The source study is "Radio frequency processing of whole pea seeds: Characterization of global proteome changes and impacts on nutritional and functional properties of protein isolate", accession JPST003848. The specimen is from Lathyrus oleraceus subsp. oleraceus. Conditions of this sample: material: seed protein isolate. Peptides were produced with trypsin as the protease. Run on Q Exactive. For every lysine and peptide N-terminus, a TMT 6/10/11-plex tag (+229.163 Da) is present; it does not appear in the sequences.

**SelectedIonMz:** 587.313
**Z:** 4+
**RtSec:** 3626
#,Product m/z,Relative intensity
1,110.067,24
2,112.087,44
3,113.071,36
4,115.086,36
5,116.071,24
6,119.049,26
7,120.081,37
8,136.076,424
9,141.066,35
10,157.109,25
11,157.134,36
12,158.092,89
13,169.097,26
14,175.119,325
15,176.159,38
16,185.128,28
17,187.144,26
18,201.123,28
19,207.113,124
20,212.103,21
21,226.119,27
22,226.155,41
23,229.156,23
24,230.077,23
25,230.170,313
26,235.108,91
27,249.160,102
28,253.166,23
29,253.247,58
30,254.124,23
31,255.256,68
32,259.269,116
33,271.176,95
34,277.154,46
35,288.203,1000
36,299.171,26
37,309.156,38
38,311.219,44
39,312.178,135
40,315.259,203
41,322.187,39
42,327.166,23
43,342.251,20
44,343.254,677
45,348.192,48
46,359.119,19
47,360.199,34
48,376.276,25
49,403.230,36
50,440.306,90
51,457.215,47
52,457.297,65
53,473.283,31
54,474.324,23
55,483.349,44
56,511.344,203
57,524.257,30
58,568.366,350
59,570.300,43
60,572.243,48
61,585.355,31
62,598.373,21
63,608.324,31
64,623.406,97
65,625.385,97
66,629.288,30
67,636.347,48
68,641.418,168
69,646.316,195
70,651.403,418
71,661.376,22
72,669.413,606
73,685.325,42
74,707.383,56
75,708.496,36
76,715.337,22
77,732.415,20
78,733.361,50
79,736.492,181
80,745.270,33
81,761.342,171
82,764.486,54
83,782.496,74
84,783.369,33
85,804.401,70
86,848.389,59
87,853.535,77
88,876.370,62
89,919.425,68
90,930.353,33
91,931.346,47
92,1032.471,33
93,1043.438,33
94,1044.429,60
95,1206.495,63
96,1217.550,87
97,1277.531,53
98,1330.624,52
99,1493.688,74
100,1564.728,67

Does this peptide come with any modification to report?
No reportable modification.

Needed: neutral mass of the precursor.
The m/z less the proton mass (1.00728), all multiplied by 4, is 2345.223 Da.

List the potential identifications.
LPAGTIAYLANRDDNEDLR
ID confidence: 0.99
Close rivals: nothing close

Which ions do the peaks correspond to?
288.203 y2, 343.254 b1, 669.413 b5, 136.076 Imm-Y, 651.403 b5-H2O, 568.366 b4, 175.119 y1, 230.170 whole tag, 511.344 b3, 315.259 a1, 646.316 y5, 761.342 y6, 641.418 a5, 207.113 int(AY-CO), 249.160 int(YL-CO), 271.176 y2-NH3, 235.108 int(AY), 440.306 b2, 158.092 y1-NH3, 1217.550 y10, 853.535 b7, 782.496 b6, 1493.688 y12, 1564.728 y13, 876.370 y7, 764.486 b6-H2O, 1330.624 y11, 348.192 int(IAY), 457.215 int(ANRD), 277.154 int(YL), 483.349 a3, 112.087 Imm-R-NH3, 403.230 y3, 157.134 int(IA-CO), 1032.471 y8, 629.288 y5-NH3, 185.128 int(IA), 226.119 int(PAG), 169.097 int(PA), 299.171 int(LAN), 157.109 y1-H2O, 327.166 int(PAGT), 230.077 int(DN), 359.119 int(DNE)

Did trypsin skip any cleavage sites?
1 in total, after R12.

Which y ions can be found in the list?
y1, y2, y3, y5, y6, y7, y8, y10, y11, y12 and y13.

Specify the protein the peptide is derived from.
Cupin type-1 domain-containing protein (KIW84_033460, A0A9D5B356, Pisum sativum), residues 123 to 141; it is shared, with other genes numbering 8.